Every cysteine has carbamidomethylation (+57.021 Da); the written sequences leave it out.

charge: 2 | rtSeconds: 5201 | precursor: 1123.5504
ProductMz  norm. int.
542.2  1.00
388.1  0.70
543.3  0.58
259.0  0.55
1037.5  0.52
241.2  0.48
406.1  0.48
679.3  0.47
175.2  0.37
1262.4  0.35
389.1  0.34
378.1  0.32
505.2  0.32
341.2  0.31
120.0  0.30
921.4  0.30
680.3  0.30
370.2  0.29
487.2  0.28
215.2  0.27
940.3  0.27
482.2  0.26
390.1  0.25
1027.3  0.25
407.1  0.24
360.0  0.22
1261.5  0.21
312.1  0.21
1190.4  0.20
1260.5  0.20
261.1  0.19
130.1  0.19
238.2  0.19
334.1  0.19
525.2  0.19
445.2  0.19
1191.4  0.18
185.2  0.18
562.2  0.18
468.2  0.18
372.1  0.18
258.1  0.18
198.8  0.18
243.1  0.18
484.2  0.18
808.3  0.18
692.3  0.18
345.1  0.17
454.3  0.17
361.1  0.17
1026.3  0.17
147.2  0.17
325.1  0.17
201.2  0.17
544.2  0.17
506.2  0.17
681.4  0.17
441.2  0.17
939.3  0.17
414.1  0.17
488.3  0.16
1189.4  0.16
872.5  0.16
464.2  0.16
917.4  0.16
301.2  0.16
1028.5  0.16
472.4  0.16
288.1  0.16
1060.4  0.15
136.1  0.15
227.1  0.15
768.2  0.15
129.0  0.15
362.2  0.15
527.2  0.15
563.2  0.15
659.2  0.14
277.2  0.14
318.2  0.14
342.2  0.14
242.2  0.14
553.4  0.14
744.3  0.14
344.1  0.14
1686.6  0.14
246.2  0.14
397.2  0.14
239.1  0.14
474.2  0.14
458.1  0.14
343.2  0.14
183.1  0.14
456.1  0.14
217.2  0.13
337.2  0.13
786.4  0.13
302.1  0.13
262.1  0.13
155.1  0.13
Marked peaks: 120.0 F immonium | 130.1 a1 | 136.1 Y immonium | 175.2 y1 | 259.0 b2 | 370.2 y4-H2O | 378.1 a3 | 388.1 y4 or b3-H2O | 406.1 b3 | 445.2 y5 | 487.2 b4-H2O | 505.2 b4 | 525.2 y6-NH3 | 542.2 y6 | 562.2 b5 | 659.2 b6 | 679.3 y7 | 808.3 y8 | 921.4 y18(2+) or y9-H2O | 939.3 y9 | 1026.3 y10 | 1189.4 y11 | 1260.5 y12
Proposed peptides:
#1 [+42.0106]-DTFVGPTLIAYSMEHPGAAAR (90%)
Modifications: acetylation on the N-terminus | Theoretical neutral mass: 2245.0838 Da | Precursor error: +1.1 ppm | Explained intensity: 33% | Neutral mass: 2245.086 Da | Residues the ladder does not order: D1-T2, T7-I9, G17-A20

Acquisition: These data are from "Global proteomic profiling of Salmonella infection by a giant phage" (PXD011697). Taxonomy: Salmonella phage SPN3US. Sample details: material: cells; medium: M9CA medium with glucose. The digestion used trypsin. Instrument = Orbitrap Fusion Lumos. Low-resolution MS/MS; allow 0.5 m/z on fragment masses.